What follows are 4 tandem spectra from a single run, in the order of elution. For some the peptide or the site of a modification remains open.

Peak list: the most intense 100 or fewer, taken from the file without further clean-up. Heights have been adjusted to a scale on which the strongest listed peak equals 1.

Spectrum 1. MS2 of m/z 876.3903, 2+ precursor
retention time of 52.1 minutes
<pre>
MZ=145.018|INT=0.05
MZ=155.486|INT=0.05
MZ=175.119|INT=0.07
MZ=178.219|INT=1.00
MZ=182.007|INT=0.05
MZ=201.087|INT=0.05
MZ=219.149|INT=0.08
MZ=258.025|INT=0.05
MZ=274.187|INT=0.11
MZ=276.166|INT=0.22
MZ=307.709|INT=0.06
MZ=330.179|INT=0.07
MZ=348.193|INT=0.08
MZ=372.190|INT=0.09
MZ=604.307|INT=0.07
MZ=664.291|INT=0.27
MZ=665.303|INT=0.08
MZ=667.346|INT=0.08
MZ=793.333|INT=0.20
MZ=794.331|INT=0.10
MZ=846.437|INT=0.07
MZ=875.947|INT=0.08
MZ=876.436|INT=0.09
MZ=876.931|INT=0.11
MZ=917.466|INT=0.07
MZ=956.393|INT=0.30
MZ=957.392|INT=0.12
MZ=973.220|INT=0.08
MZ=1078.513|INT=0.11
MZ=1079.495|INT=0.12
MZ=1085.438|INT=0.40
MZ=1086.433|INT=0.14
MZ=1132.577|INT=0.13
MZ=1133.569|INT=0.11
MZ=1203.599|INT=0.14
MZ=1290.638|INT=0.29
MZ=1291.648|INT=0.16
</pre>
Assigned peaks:
y(1)	175.119
y(2)	276.166
y(6)	664.291
y(7)	793.333
y(8)	956.393
y(9)	1085.438
b(5)	667.346
y(7) 13C	794.331
y(8) 13C	957.392
y(9) 13C	1086.433
Candidates, best first:
1. (pyro)-QLAEK(gg)EYEGSEDTR, 0.90
Elemental formula: C72H110N20O31
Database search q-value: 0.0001
Protein match: Angiomotin (AMOT, Q4VCS5)
Protein positions: 521-534

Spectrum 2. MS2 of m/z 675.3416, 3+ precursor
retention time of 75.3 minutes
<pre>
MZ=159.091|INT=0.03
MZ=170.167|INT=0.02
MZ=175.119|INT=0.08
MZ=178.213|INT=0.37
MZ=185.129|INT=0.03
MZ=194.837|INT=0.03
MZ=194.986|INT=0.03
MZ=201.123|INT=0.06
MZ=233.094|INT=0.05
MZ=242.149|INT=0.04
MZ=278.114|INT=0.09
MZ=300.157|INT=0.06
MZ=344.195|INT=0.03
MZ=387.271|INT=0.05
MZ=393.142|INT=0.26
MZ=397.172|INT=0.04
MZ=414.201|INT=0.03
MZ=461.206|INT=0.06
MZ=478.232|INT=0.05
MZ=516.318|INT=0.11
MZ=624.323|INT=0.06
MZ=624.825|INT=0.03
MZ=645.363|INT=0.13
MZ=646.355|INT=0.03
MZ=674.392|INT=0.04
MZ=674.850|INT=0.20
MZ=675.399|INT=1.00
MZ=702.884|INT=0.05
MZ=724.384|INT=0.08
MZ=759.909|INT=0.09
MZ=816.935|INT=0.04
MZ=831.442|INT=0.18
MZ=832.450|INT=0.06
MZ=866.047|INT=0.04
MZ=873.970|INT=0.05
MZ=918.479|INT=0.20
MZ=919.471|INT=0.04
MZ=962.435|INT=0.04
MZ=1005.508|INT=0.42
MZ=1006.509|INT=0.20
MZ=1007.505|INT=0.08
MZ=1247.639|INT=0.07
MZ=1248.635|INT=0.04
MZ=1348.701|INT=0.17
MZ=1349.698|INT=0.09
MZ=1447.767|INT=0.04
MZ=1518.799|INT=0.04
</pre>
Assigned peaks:
y(1)	175.119
y(3)	387.271
y(4)	516.318
y(5)	645.363
y(6)	831.442
y(7)	918.479
y(8)	1005.508
y(9)	1247.639
y(9)^2	624.323
y(10)	1348.701
y(11)	1447.767
y(11)^2	724.384
y(12)	1518.799
y(12)^2	759.909
y(14)^2	873.970
b(2)	278.114
b(3)	393.142
internal IA	185.129
internal VT	201.123
internal DIA	300.157
internal TK(gg)	344.195
internal NDIA	414.201
immonium W	159.091
y(9)^2 13C	624.825
y(6) 13C	832.450
y(8) 13C	1006.509
y(8) 13C2	1007.505
y(9) 13C	1248.635
y(10) 13C	1349.698
Candidates, best first:
1. YNDIAVTK(gg)SSWEELVR, 0.99
Elemental formula: C89H138N24O30
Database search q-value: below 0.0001
Protein match: Ubiquitin carboxyl-terminal hydrolase 25 (USP25, Q9UHP3)
Protein positions: 623-638

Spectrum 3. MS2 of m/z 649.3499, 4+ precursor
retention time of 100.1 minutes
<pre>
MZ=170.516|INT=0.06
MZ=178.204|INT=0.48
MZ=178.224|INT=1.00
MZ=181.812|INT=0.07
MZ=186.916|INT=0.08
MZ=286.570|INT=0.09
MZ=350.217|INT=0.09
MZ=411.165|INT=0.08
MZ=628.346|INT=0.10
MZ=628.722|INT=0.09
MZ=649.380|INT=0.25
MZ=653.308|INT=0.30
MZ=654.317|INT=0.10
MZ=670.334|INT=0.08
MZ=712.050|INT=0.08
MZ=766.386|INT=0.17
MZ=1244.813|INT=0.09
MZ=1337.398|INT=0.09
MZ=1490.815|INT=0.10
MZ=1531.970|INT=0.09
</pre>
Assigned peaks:
y(13)	1490.815
b(3)	350.217
b(6)	653.308
b(7)	766.386
b(6) 13C	654.317
Candidates, best first:
1. HLVMGDIPAAVNAFQEAASLLGK(gg)K, 0.45
2. HLVMGDIPAAVNAFQEAASLLGKK(gg), 0.15
Localization is not certain.

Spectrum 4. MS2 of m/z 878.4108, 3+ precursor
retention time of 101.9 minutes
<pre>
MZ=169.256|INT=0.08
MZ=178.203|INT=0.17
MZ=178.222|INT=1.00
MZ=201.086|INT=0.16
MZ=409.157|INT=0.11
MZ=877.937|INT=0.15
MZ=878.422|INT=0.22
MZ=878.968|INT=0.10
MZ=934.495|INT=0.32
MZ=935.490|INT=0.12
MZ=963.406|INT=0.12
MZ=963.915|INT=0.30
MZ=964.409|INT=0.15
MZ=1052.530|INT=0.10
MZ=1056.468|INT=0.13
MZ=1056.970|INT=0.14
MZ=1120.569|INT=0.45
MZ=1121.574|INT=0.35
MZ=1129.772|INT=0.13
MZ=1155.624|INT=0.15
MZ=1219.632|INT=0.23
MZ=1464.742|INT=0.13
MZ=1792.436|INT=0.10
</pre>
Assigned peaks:
y(7)	934.495
y(8)	1120.569
y(9)	1219.632
y(11)	1464.742
b(2)	201.086
y(8) 13C	1121.574
Candidates, best first:
1. AELDEAYDVYNMVWSTVK(gg)ETR, 0.90
Elemental formula: C115H173N29O40S
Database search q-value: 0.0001
Protein match: Protein diaphanous homolog 3 (DIAPH3, Q9NSV4)
Protein positions: 412-432

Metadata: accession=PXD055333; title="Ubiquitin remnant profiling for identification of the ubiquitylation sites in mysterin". Taxonomy: Homo sapiens. Conditions of this sample: strain: HEK293T; material: cells; genotype: mysterin RING finger and RZ finger mutant (H4014N/H4509A) overexpression; extract: K-ε-GG ubiquitin remnant peptide enrichment. Proteins were digested with trypsin. The instrument was Orbitrap Fusion Lumos, and the fragmentation method was HCD.